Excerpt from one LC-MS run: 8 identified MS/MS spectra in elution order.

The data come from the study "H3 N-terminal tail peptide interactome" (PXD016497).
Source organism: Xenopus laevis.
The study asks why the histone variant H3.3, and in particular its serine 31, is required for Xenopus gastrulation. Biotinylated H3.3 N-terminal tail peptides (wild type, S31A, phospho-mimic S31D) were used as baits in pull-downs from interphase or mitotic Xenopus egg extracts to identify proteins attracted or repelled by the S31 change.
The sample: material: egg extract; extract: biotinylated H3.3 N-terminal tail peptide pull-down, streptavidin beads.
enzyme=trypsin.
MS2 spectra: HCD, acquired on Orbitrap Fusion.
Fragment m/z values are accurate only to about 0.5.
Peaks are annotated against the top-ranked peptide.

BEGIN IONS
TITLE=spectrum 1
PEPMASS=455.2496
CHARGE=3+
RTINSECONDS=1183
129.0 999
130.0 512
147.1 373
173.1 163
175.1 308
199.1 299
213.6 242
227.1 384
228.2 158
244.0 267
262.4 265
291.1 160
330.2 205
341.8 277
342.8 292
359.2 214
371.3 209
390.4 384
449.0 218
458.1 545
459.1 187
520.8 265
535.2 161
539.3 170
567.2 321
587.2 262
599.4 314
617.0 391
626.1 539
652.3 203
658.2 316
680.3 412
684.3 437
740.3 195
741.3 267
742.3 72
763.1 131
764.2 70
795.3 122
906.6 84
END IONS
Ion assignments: a2 = 173.1, y1 = 175.1, y6(2+) = 342.8, y3 = 359.2, y4 = 458.1, y4 13C = 459.1, y5 = 587.2, y11(2+) = 626.1, b6 = 680.3, y6 = 684.3, y7-H2O = 795.3
Hits: {"LSRPPEPEVSPR": "confident, 99%"}
Cleavages seen: 6 of 11

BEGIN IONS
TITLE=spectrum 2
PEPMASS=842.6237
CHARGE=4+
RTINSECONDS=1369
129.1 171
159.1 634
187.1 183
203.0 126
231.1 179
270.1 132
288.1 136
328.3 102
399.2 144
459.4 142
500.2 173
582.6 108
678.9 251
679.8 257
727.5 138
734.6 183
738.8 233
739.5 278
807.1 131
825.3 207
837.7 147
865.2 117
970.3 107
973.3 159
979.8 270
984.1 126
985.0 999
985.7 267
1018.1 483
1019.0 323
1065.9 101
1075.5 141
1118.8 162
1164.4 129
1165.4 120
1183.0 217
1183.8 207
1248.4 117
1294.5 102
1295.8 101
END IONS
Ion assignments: y1-H2O = 129.1, a2 = 159.1, b2 = 187.1, b3-H2O = 270.1, b3 = 288.1, b4-H2O = 399.2, y4 = 500.2, y18(2+) = 1018.1, y19-H2O(2+) = 1065.9, y20(2+) = 1118.8, y10 = 1164.4, y10 13C = 1165.4, y21(2+) = 1183.0
Hits: {"SVTEPTEMQESNPGQAEMKEPETEHAHSEK": "probable, 90%"}
Cleavages seen: 7 of 29

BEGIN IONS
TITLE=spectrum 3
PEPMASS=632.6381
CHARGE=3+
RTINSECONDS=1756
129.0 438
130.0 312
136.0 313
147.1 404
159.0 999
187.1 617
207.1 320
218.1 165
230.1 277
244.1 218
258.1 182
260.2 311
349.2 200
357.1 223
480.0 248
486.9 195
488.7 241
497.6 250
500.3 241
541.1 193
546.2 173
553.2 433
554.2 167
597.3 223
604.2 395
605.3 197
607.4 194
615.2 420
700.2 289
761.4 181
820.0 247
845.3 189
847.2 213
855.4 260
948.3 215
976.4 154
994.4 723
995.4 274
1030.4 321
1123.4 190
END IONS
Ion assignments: imm. W = 159.0, b2 = 187.1, a3 or b6(2+) = 230.1, b3 = 258.1, y11(3+) = 480.0, y8-H2O(2+) = 488.7, y8(2+) = 497.6, b10(2+) = 500.3, y4 or y14-H2O(3+) = 541.1, y14(2+) = 820.0, y15(2+) = 855.4, y8 = 994.4, y8 13C = 995.4, y9 = 1123.4
Hits: {"SVASGGWQEPENLHTQR": "probable, 90%"}
Cleavages seen: 6 of 16

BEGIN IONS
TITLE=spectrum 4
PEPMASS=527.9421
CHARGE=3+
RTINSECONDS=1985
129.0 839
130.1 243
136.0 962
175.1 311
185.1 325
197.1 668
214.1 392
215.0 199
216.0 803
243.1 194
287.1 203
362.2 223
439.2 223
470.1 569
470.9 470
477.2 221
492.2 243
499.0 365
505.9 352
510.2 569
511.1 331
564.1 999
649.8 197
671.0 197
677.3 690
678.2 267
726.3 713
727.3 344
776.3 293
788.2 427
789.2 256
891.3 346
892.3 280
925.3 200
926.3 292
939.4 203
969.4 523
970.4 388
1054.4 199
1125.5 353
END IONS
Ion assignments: y1-H2O = 129.0, imm. Y = 136.0, a2 = 214.1, y3 = 362.2, b4-H2O = 439.2, y4 = 477.2, b9(2+) or b5-H2O = 510.2, y5 = 564.1, y12(2+) = 671.0, y6 = 677.3, y6 13C = 678.2, y7 = 776.3, y8 = 891.3, y9 = 1054.4, y10 = 1125.5
Hits: {"QISQAYDVLSDSKK": "confident, 99%"}
Cleavages seen: 9 of 13

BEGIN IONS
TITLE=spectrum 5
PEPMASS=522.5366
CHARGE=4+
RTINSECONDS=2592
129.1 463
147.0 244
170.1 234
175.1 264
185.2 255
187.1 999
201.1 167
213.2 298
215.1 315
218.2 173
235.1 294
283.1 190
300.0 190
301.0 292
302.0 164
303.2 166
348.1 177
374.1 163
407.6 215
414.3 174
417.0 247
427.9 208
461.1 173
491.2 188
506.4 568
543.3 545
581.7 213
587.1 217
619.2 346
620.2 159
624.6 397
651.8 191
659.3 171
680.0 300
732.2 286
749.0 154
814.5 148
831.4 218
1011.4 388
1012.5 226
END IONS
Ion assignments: y1 = 175.1, a2 = 187.1, b2 = 215.1, y2 = 303.2, y4 = 461.1, y10(2+) = 506.4, y13(2+) = 680.0, y10 = 1011.4, y10 13C = 1012.5
Hits: {"TLASENIPHLPPGGELASKR": "probable, 90%"}
Cleavages seen: 6 of 19

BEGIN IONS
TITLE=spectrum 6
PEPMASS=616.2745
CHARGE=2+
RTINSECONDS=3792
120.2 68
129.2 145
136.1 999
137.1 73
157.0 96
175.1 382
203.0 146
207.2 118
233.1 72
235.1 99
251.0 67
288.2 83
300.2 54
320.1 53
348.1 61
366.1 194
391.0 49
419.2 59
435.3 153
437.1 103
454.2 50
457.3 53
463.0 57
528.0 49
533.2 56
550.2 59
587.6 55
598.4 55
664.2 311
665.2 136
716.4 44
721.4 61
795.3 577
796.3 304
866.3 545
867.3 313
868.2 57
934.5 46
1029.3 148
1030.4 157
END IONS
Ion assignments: imm. F = 120.2, imm. Y = 136.1, y1-H2O = 157.0, y1 = 175.1, b2 = 203.0, y2 = 288.2, b3-H2O = 348.1, b3 = 366.1, b4-H2O = 419.2, y3 = 435.3, b4 = 437.1, y4-NH3 = 533.2, y5 = 664.2, y5 13C = 665.2, y6 = 795.3, y6 13C = 796.3, y7 = 866.3, y7 13C = 867.3, y8 = 1029.3
Hits: {"SDYAMNDFLR": "confident, 99%"}
Cleavages seen: 7 of 9

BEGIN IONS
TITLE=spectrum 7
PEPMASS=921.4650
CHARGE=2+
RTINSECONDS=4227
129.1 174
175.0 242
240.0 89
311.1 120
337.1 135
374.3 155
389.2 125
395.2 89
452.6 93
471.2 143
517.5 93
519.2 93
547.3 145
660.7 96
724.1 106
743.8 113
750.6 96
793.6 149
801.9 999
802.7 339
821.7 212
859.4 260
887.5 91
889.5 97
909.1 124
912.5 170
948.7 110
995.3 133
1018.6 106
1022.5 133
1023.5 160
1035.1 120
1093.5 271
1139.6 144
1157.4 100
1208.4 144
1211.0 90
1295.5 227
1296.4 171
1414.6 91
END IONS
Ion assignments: y1 = 175.0, b2 = 240.0, b3 = 337.1, y3 = 374.3, y4 = 471.2, a5 = 519.2, b5 = 547.3, y15(2+) = 801.9, y8 = 859.4, p-H2O(2+) = 912.5, y9 = 1022.5, y10 = 1093.5, y11 = 1208.4, y12 = 1295.5, y12 13C = 1296.4
Hits: {"[Gln->pyro-Glu]-QQPPLSDAYLSGMPAKR": "confident, 99%"}
Cleavages seen: 10 of 16

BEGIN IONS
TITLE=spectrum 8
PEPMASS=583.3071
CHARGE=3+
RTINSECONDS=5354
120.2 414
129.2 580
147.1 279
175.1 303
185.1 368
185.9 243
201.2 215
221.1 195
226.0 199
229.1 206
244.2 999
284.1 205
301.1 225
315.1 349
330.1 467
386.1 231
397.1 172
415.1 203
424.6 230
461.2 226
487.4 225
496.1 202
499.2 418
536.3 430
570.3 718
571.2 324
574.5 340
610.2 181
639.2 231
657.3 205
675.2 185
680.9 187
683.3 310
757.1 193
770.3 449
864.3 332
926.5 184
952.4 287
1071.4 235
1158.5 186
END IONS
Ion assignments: imm. F = 120.2, y1 = 147.1, y2-H2O = 226.0, y2 = 244.2, y3 = 315.1, b4 = 330.1, y4 = 386.1, y5 = 499.2, y6 = 570.3, y6 13C = 571.2, b7-H2O = 657.3, b7 = 675.2, y7 = 683.3, y9 = 926.5
Hits: {"SGGQIMTFDQLALAAPK": "probable, 90%"}
Cleavages seen: 10 of 16